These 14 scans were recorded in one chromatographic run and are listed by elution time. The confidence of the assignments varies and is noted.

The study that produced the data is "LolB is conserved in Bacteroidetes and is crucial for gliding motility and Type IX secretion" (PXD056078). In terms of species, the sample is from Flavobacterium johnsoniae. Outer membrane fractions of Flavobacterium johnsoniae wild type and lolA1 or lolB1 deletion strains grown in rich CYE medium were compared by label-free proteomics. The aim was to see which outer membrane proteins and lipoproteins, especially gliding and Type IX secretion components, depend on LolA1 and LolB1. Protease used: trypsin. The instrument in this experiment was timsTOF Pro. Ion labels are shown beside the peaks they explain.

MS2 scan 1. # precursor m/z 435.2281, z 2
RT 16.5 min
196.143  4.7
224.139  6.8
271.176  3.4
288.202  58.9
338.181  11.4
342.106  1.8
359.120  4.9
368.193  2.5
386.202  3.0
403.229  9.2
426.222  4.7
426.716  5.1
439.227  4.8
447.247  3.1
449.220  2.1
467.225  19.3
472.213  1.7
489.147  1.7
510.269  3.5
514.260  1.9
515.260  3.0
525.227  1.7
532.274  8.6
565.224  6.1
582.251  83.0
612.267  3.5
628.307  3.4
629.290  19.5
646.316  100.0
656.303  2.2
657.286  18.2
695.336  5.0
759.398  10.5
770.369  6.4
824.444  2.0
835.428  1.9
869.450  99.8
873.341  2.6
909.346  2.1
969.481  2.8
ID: no reliable match

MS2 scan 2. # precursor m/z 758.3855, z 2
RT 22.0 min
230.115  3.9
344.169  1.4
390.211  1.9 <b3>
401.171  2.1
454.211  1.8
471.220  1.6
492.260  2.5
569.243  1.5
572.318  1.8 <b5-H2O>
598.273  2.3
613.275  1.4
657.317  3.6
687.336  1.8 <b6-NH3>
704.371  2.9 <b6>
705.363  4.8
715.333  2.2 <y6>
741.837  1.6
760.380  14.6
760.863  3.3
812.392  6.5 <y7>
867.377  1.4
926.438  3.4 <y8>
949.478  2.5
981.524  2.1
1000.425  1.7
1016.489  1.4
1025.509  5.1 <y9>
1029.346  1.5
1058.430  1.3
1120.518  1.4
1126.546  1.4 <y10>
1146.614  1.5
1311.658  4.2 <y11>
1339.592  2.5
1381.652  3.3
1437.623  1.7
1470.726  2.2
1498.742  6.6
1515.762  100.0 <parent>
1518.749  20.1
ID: FGK[Carbamidomethyl]TVNPANYGYK
Conf.: 0.25
Other contenders: [Carbamidomethyl]-FGKTVNPANYGYK (0.15)

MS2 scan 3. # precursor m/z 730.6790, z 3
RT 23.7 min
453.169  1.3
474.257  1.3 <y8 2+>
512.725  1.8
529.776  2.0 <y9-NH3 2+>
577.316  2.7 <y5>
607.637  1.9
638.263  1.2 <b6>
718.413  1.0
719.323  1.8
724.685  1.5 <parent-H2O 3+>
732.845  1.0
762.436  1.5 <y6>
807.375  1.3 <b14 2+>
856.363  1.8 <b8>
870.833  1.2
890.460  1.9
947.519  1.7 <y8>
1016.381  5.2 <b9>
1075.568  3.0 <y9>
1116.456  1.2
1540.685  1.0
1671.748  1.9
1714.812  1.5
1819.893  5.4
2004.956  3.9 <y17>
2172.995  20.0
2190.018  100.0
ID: ANGEHEFAC[Carbamidomethyl]VQGQK[Carbamidomethyl]TLMGR
Conf.: 0.40

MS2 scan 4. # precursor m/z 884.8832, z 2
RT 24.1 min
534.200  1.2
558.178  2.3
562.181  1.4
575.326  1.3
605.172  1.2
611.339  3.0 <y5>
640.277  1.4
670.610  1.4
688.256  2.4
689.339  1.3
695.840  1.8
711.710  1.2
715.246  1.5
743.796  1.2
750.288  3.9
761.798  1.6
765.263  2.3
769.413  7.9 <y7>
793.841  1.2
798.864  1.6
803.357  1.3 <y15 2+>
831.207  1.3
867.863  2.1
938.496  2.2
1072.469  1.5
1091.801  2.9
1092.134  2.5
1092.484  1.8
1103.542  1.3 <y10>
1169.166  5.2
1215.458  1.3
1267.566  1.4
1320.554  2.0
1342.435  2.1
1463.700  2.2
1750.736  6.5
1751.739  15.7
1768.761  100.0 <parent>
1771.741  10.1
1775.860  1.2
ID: YGNNGC[Carbamidomethyl]NGYSASYTLK
Conf.: 0.80

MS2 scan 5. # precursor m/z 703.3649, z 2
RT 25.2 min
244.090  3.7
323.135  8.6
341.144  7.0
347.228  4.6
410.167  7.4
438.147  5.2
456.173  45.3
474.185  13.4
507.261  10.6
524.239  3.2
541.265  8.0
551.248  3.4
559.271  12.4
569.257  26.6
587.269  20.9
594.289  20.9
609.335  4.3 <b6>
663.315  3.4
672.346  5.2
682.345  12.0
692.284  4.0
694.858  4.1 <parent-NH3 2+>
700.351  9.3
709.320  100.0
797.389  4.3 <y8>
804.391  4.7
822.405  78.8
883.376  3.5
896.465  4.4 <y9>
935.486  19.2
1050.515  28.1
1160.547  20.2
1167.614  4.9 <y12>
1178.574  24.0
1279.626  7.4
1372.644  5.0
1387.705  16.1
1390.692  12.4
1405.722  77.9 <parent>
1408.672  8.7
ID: HTSALVN[Ammonia-loss]INGSPGR
Conf.: 0.20
Other contenders: HTSALVNIN[Ammonia-loss]GSPGR (0.20)

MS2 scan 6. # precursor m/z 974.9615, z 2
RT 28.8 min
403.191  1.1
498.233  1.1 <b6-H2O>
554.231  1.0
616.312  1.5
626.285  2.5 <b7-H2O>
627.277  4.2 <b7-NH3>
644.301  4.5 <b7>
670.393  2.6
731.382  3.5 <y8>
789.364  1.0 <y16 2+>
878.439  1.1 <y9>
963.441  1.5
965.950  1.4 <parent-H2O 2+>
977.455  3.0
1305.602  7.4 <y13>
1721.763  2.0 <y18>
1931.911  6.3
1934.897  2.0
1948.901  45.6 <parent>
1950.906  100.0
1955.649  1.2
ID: LNSGSGQPNDTFGSLAGGNR
Conf.: 0.90
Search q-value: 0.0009
Protein match: TonB-linked outer membrane protein, SusC/RagA family (SAMN05444388_10228, A0A1M5IBV6)
Protein positions: 186-205
Taxon: Flavobacterium johnsoniae

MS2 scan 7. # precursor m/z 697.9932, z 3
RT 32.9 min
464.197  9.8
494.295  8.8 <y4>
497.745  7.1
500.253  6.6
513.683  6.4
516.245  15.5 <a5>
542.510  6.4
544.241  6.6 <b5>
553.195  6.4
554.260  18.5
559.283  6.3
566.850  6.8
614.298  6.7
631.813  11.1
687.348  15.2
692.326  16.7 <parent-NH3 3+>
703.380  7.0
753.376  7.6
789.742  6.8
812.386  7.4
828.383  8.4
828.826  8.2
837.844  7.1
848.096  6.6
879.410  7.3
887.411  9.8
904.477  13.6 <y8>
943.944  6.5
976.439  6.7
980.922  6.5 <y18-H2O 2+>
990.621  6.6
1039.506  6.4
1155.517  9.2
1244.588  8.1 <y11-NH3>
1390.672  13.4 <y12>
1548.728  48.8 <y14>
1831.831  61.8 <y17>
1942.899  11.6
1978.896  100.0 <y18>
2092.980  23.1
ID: IFD[Dehydrated]DAGTENQDTTAHSFLK
Conf.: 0.15
Other contenders: IFDD[Dehydrated]AGTENQDTTAHSFLK (0.15); IFDDAGT[Dehydrated]ENQDTTAHSFLK (0.05)

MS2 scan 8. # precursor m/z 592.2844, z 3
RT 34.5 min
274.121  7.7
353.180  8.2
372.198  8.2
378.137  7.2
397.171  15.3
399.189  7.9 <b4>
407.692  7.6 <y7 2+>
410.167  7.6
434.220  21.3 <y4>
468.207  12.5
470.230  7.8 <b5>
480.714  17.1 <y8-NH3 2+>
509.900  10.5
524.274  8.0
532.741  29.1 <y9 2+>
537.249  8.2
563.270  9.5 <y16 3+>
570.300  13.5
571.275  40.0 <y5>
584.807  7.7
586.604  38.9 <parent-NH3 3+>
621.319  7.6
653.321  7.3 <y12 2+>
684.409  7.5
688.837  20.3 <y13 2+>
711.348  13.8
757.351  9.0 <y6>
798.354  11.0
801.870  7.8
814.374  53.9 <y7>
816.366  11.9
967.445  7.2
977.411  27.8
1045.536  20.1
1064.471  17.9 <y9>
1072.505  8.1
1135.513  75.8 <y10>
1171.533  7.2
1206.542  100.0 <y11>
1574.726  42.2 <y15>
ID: SLS[Dehydrated]EAVAASYGWHGAMR
Conf.: 0.35
Other contenders: S[Dehydrated]LSEAVAASYGWHGAMR (0.30); SLSE[Dehydrated]AVAASYGWHGAMR (0.20)

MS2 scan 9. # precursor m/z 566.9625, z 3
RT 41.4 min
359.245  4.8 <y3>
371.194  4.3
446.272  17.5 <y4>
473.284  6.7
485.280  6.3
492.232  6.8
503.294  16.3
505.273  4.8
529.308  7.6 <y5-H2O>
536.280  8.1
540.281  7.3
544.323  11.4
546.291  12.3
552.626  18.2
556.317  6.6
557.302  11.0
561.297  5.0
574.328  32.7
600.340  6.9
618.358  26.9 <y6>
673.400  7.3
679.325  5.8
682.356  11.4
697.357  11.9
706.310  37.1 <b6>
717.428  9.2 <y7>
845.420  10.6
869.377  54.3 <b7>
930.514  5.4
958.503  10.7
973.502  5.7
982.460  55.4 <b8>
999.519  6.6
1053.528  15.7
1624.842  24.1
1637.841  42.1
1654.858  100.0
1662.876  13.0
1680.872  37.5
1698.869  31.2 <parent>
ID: RPELDAYLVATSIAR with an aluminium ion in place of three protons (+23.958 Da); the site is not settled
Conf.: 0.40

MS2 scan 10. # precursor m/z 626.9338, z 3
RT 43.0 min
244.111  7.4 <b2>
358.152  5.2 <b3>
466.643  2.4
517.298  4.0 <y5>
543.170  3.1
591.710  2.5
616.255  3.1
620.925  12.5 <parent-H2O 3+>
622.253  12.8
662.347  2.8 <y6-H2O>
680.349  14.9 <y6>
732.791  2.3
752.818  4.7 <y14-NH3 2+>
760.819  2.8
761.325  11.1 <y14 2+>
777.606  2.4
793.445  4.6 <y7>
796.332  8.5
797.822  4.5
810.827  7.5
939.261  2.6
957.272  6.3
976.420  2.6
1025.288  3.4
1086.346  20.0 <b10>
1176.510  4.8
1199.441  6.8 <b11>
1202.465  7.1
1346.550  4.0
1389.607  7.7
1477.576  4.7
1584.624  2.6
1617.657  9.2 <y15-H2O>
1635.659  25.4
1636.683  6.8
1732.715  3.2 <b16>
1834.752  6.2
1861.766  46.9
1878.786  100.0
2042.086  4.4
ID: GWNM[Oxidation]GGTAQELYEAGIK with a calcium ion in place of two protons (+37.947 Da) (unlocalised)
Conf.: 0.40

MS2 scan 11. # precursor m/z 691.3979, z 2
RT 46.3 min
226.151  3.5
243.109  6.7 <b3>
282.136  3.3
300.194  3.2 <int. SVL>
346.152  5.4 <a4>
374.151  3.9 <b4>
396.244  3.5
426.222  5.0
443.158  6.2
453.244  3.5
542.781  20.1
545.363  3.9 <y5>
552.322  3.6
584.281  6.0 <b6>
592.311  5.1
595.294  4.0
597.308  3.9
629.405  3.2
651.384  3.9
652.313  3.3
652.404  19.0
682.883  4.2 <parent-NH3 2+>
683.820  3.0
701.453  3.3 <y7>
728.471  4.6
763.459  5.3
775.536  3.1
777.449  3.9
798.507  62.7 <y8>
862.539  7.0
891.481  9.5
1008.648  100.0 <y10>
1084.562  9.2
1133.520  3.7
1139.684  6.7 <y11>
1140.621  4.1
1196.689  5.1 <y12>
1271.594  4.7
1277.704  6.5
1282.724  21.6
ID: NAGMPLPGVSVLVK
Conf.: 0.90
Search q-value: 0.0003

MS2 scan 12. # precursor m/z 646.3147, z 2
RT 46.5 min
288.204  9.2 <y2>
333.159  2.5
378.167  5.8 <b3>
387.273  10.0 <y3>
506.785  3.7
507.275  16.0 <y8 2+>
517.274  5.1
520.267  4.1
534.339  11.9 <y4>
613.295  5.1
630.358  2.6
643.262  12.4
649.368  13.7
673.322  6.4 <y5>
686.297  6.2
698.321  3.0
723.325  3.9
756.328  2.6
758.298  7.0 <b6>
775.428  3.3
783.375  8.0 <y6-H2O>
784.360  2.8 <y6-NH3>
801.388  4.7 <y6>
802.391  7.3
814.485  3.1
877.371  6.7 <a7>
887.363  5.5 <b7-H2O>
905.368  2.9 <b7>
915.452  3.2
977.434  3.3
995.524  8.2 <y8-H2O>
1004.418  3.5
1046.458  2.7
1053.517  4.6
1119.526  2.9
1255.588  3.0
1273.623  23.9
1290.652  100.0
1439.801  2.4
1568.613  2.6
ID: YDVIQDFVIR with an aluminium ion in place of three protons (+23.958 Da) (unlocalised)
Conf.: 0.90

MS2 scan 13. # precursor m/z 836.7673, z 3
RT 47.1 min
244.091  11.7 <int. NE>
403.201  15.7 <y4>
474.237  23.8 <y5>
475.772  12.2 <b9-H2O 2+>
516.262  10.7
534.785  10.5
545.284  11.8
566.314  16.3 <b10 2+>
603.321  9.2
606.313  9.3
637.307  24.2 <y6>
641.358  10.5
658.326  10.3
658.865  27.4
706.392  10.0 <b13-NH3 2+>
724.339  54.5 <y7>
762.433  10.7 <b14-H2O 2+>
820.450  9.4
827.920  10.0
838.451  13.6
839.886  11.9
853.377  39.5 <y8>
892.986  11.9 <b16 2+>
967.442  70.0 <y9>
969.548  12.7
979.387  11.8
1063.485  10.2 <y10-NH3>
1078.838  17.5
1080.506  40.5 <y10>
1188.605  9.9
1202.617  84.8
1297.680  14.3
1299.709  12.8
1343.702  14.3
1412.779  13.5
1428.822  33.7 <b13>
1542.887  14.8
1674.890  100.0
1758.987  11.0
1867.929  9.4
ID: KLPTLNATEYALLLNESYANGGR
Conf.: 0.90
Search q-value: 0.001
Protein match: SusC-like TonB-dependent receptor (Fjoh_2431, A5FH56)
Protein positions: 245-267
Taxon: Flavobacterium johnsoniae

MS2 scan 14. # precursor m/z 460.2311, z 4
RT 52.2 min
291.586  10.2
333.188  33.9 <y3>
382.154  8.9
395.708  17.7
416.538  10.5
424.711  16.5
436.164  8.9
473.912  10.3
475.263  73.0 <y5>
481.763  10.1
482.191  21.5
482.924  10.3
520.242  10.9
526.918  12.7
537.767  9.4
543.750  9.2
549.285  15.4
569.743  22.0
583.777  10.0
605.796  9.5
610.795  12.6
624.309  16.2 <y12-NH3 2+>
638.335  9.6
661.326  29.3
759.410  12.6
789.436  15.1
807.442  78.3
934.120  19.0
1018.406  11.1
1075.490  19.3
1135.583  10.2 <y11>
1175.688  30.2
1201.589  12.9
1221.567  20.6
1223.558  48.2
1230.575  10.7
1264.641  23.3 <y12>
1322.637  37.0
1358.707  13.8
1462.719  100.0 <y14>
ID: FLDPTEEIPGLIAAGTR plus a calcium ion in place of two protons (+37.947 Da), site not determined
Conf.: 0.30